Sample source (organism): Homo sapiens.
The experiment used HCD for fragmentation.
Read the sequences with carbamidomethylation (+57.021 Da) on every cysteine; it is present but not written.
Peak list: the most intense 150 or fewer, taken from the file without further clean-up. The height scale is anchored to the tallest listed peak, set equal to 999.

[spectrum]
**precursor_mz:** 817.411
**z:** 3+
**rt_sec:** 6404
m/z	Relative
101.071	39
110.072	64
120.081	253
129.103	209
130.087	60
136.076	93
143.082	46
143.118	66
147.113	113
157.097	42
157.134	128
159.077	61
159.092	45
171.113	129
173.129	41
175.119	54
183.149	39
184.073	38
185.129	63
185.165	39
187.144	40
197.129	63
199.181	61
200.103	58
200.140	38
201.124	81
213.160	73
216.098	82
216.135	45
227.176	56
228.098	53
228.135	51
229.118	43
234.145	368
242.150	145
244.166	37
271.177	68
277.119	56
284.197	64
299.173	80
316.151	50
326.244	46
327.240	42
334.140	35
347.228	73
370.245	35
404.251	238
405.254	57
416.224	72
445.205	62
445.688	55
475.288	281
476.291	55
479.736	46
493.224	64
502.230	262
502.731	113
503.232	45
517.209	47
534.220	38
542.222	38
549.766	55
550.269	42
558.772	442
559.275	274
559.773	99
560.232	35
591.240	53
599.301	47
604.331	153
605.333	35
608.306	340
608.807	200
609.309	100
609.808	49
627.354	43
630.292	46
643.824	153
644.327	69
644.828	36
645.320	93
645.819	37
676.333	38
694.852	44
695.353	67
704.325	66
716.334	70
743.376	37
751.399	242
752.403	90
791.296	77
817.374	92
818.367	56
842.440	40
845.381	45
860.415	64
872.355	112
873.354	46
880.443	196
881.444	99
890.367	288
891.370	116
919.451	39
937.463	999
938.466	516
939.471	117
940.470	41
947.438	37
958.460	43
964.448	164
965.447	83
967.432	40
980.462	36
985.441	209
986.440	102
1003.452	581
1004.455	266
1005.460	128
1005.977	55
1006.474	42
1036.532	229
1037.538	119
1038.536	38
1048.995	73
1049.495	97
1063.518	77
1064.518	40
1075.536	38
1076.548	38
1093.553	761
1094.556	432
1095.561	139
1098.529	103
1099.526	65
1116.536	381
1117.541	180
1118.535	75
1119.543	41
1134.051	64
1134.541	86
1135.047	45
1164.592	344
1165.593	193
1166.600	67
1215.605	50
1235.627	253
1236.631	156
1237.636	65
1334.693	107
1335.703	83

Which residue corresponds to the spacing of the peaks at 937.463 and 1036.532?
gap=99.069; residue=valine (V); residue mass=99.068

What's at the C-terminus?
K, lysine.

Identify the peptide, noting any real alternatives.
  GTSQADCAVLIVAAGVGEFEAGISK, probability 0.99

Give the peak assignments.
101.071 imm. Q
120.081 imm. F
129.103 y1-H2O
130.087 y1-NH3
143.082 int. AA
143.118 int. AV-CO
147.113 y1
157.097 int. GV
159.077 b2
171.113 int. AV
173.129 int. IS-CO
185.165 int. VL-CO
199.181 int. LI-CO
200.103 int. QA
201.124 int. IS
213.160 int. VL
216.098 int. SQ
216.135 y2-H2O
227.176 int. LI
228.098 b3-H2O
228.135 int. AGV
234.145 y2
242.150 int. VAA
277.119 int. EF
284.197 int. AVL
299.173 int. VAAG
326.244 int. VLI
334.140 int. GEF
347.228 y3
404.251 y4
405.254 y4 M+1
445.205 b5
475.288 y5
476.291 y5 M+1
542.222 b6-H2O
560.232 b6
604.331 y6
605.333 y6 M+1
751.399 y7
752.403 y7 M+1
791.296 b8
872.355 b9-H2O
873.354 b9-H2O M+1
880.443 y8
881.444 y8 M+1
890.367 b9
891.370 b9 M+1
919.451 y9-H2O
937.463 y9
938.466 y9 M+1
939.471 y9 M+2
940.470 y9 M+3
985.441 b10-H2O
986.440 b10-H2O M+1
1003.452 b10
1004.455 b10 M+1
1005.460 b10 M+2
1036.532 y10
1037.538 y10 M+1
1038.536 y10 M+2
1075.536 y11-H2O
1076.548 y11-H2O M+1
1093.553 y11
1094.556 y11 M+1
1095.561 y11 M+2
1098.529 b11-H2O
1099.526 b11-H2O M+1
1116.536 b11
1117.541 b11 M+1
1118.535 b11 M+2
1119.543 b11 M+3
1164.592 y12
1165.593 y12 M+1
1166.600 y12 M+2
1215.605 b12
1235.627 y13
1236.631 y13 M+1
1237.636 y13 M+2
1334.693 y14
1335.703 y14 M+1

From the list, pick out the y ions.
y1, y2, y3, y4, y5, y6, y7, y8, y9, y10, y11, y12, y13 and y14.

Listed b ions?
b2, b5, b6, b8, b9, b10, b11 and b12.

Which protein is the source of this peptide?
Elongation factor 1-alpha 1 (EEF1A1, P68104), residues 105 to 129; it is shared, with other genes numbering 2.